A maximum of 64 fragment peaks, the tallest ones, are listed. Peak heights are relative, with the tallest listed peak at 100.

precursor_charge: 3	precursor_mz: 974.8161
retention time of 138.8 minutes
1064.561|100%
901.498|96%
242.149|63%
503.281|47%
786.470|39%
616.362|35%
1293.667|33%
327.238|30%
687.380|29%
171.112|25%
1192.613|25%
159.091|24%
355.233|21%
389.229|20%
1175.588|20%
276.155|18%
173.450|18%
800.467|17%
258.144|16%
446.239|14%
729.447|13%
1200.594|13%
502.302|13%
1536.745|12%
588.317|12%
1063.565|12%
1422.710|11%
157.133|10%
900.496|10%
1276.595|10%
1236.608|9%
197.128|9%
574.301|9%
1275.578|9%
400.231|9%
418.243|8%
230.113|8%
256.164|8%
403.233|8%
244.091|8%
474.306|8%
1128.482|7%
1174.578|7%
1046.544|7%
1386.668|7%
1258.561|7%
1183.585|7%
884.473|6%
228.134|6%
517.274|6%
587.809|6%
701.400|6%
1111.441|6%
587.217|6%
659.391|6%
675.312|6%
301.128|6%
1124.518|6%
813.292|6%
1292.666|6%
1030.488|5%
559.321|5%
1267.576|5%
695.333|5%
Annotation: 276.155: y2+ | 503.281: y4+ | 616.362: y5+ | 729.447: y6+ | 786.470: y7+ | 901.498: y8+ | 1064.561: y9+ | 1192.613: y10+ | 1293.667: y11+ | 1422.710: y12+ | 1536.745: y13+ | 171.112: b2+ | 242.149: b3+ | 355.233: b4+ | 502.302: b5+ | 559.321: b6+ | 687.380: b8+ | 800.467: b9+ | 1200.594: b13+ | 1386.668: b14+ | 258.144: y2-H2O+ | 884.473: y8-NH3+ | 1046.544: y9-H2O+ | 1175.588: y10-NH3+ | 587.809: y10-H2O++ | 1183.585: b13-NH3+ | 327.238: a4+ | 474.306: a5+ | 228.134: internal IN | 230.113: internal TQ | 244.091: internal NE | 256.164: internal AAI | 301.128: internal NW | 403.233: internal AAIF | 159.091: Imm-W
Sequence: VAAIFGGAINDGNWNETQYN[+0.9840]GLLNIEK
Certainty: 99%
Modified residues: deamidation on N20; Monoisotopic mass: 2921.4196 Da; Error: +2.4 ppm; Bond coverage: 19 of 26; Protein: Basic membrane protein (CLOSTASPAR_02179, C0CYV2); Organism: [Clostridium] asparagiforme; Neutral mass: 2921.426 Da; Residues the ladder does not order: V1-A2, G7-A8, N10-N13, N24-I25, E26-K27

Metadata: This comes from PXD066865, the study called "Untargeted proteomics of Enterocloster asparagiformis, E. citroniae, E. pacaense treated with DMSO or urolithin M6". The sample: material: cell lysate; treatment: vehicle (DMSO); time: 4 h. Peptides were produced with trypsin as the protease. Acquisition was done on Orbitrap Fusion.